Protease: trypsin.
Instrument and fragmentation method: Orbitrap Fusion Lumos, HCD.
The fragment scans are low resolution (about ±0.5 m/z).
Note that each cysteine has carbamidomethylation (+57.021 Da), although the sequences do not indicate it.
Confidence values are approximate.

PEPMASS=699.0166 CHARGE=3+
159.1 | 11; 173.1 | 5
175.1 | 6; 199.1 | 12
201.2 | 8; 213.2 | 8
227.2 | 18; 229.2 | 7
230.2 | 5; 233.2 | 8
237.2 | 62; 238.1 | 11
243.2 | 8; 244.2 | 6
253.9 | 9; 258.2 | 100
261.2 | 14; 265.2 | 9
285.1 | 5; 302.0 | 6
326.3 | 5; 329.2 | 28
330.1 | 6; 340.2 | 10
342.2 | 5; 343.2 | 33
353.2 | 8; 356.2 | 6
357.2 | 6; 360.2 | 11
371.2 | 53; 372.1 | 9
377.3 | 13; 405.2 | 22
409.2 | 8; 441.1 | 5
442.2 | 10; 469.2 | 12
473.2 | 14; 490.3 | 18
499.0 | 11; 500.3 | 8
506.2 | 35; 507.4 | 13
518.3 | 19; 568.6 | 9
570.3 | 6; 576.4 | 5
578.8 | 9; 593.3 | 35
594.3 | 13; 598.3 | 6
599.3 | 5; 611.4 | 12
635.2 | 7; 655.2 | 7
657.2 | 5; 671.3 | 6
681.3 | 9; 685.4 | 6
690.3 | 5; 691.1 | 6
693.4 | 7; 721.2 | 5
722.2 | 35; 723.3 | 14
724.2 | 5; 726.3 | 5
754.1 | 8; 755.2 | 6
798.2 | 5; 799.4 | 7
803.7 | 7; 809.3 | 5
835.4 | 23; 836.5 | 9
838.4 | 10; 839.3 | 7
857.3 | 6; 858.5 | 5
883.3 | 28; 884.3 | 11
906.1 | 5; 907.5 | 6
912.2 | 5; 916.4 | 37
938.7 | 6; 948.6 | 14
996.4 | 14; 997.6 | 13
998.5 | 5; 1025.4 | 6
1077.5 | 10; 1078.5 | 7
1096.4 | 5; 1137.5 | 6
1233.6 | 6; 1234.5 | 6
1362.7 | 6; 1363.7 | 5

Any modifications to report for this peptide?
No reportable modification.

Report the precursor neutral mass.
Neutral mass: 2094.028 Da; formula: (m/z − 1.00728) × 3.

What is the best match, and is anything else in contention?
TYPELEEGVELLESPPHR
Probability correct: 99%

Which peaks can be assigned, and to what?
237.2: a2+, 916.4: y16++, 593.3: y5+, 722.2: y6+, 506.2: y4+, 835.4: y7+, 723.3: y6+ iso1, 948.6: y8+, 473.2: b4-H2O+, 594.3: y5+ iso1, 360.2: y9+++, 1077.5: y9+, 265.2: b2+, 578.8: y15+++, 253.9: y4++, 836.5: y7+ iso1, 409.2: y3+, 1078.5: y9+ iso1, 175.1: y1+, 1362.7: y12+, 1233.6: y11+, 1363.7: y12+ iso1